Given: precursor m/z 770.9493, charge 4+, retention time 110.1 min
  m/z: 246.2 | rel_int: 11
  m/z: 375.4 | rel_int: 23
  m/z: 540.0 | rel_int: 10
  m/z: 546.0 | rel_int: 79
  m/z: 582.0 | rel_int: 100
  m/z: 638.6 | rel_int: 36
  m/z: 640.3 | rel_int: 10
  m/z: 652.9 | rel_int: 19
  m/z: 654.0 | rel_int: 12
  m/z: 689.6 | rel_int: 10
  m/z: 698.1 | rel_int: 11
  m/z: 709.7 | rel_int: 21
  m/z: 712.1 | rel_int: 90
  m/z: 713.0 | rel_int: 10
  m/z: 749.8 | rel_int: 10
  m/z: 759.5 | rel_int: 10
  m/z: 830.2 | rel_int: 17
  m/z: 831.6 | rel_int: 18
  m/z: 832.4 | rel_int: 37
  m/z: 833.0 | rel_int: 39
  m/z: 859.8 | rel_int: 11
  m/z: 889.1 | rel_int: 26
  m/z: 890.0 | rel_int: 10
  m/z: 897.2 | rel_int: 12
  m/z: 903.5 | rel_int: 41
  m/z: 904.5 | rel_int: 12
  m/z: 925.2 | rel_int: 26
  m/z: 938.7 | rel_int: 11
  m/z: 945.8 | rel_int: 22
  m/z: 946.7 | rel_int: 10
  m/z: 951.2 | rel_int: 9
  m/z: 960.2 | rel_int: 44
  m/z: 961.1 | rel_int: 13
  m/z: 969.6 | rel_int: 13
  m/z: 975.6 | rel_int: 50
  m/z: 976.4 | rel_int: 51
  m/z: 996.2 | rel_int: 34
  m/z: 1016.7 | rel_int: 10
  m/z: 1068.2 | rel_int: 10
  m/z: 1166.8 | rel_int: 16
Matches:
#1 (tmt)-YK(tmt)PVTDLFLQLVDSGK(tmt)VDEAR, near certain, 99%
Chemical formula: C132[13C]12H233N30[15N]3O40; Backbone bonds with an ion: 11 of 20; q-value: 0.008; Taxon: Mus musculus
Assigned peaks:
  582.0 b(6)++
  712.1 b(8)++
  546.0 y(8)++
  960.2 y(15)++
  903.5 y(14)++
  832.4 b(10)++
  638.6 b(7)++
  996.2 b(13)++
  889.1 b(11)++
  375.4 y(3)
  709.7 y(11)++
  652.9 y(10)++
  831.6 b(16)+++
  830.2 y(13)++
  969.6 b(20)+++
  897.2 y(20)+++ or b(18)-H2O+++
  938.7 b(12)++
  246.2 y(2)
  1068.2 y(17)++ or b(15)++
  951.2 y(15)-H2O++

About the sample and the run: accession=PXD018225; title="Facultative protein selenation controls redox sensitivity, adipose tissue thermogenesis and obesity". The analysed material came from Mus musculus. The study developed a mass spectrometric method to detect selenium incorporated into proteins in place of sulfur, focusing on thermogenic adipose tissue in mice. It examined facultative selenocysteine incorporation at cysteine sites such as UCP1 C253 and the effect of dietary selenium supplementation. The peptides come from proteins digested with trypsin. Instrument used: LTQ Orbitrap Velos. Fragmentation used: CID. Fragments were measured at unit resolution, so match them within 0.5 m/z.